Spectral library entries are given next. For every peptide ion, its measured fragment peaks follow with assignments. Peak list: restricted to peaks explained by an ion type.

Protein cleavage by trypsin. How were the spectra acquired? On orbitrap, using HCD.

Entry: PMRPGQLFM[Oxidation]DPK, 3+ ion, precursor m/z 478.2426
101.071 4 immonium Q
112.087 3 immonium R-NH3
120.081 61 immonium F
129.103 36 y1-H2O+
130.087 11 y1-NH3+
147.113 34 y1+
201.107 6 a2+
226.156 12 y2-H2O+
244.167 100 y2+
263.071 5 int(M[Oxidation]D)
283.142 4 int(PGQ)
288.150 3 int(MR)
334.172 14 b6++
385.205 5 b3+
390.714 5 b7++
410.140 5 int(FM[Oxidation]D)
506.230 3 y4+
539.280 3 b5+
589.300 5 y5-CH4SO+
639.345 6 a6+
653.298 5 y5+
667.337 20 b6+
752.426 13 a7+
780.422 13 b7+
899.496 3 a8+
927.492 4 b8+
Conf.: 0.99

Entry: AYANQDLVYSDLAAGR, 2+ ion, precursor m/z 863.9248
101.071 6 immonium Q
112.087 6 immonium R-NH3
136.076 96 immonium Y
158.093 8 y1-NH3+
175.120 22 y1+
186.088 9 int(AN)
201.124 5 int(DL-CO)
207.114 78 a2+
215.115 4 y2-NH3+
229.119 6 int(DL)
232.141 11 y2+
235.109 69 b2+
235.145 10 int(VY-CO)
243.110 15 int(NQ)
244.094 12 int(QD)
263.140 4 int(VY)
303.179 11 y3+
306.146 16 b3+
314.148 7 int(ANQ)
349.152 6 int(YAN)
357.178 6 int(QDL)
358.137 20 int(NQD)
366.130 5 int(YSD)
374.215 15 y4+
387.190 5 int(SDLA)
420.188 8 b4+
429.175 12 int(ANQD)
471.219 5 int(NQDL)
487.300 43 y5+
548.246 5 b5+
602.328 9 y6+
646.250 6 b6-NH3+
689.360 41 y7+
852.424 100 y8+
951.492 64 y9+
1064.578 38 y10+
1179.606 49 y11+
1290.638 9 y12-NH3+
1307.665 23 y12+
1404.688 6 y13-NH3+
1421.710 14 y13+
1492.748 11 y14+
1493.750 11 y14+ M+1
Conf.: 0.99

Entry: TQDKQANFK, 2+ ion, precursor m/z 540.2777
101.071 16 immonium Q
120.081 63 immonium F
129.102 100 y1-H2O+
130.086 48 y1-NH3+
147.113 67 y1+
186.088 12 int(AN)
200.103 8 int(QA)
202.119 11 a2+
212.104 10 b2-H2O+
230.114 37 b2+
244.093 8 int(QD)
244.130 21 int(DK)
276.172 6 y2-H2O+
294.182 37 y2+
314.146 8 int(QAN)
345.140 12 b3+
372.189 11 int(QDK)
391.199 6 y3-NH3+
408.225 22 y3+
442.243 7 int(KQAN)
473.234 6 b4+
479.263 33 y4+
480.749 15 y8-H2O++
481.242 23 y8-NH3++
583.285 6 b5-H2O+
590.295 16 y5-NH3+
601.296 8 b5+
607.321 27 y5+
672.332 11 b6+
735.416 19 y6+
786.374 8 b7+
850.443 45 y7+
961.474 6 y8-NH3+
Conf.: 0.99

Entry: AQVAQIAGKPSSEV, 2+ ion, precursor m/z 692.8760
101.071 8 immonium Q
129.067 2 int(AG)
143.119 2 int(VA-CO)
171.113 5 int(VA)
172.109 5 a2+
183.077 20 b2-NH3+
185.093 3 int(PS)
185.129 2 int(IA)
186.125 13 int(GK)
189.088 2 int(SE-CO)
200.104 100 b2+
200.138 2 int(QV-CO)
214.156 4 int(QI-CO)
217.083 4 int(SE)
228.136 2 int(QV)
229.119 3 y2-H2O+
242.151 4 int(QI)
254.114 3 int(PSS-H2O)
257.162 9 int(AGK)
272.126 3 int(PSS)
282.146 3 b3-NH3+
299.173 40 b3+
313.189 10 int(AQI)
334.163 2 y3+
353.184 3 b4-NH3+
370.212 10 b4+
384.227 4 int(AQIA)
401.169 8 int(PSSE)
412.257 2 int(VAQI)
498.266 4 b5+
500.238 3 y5-H2O+
518.248 34 y5+
646.343 5 y6+
703.365 10 y7+
774.403 14 y8+
887.487 6 y9+
998.525 3 y10-NH3+
1015.549 2 y10+
1086.583 6 y11+
1185.657 3 y12+
Conf.: 0.99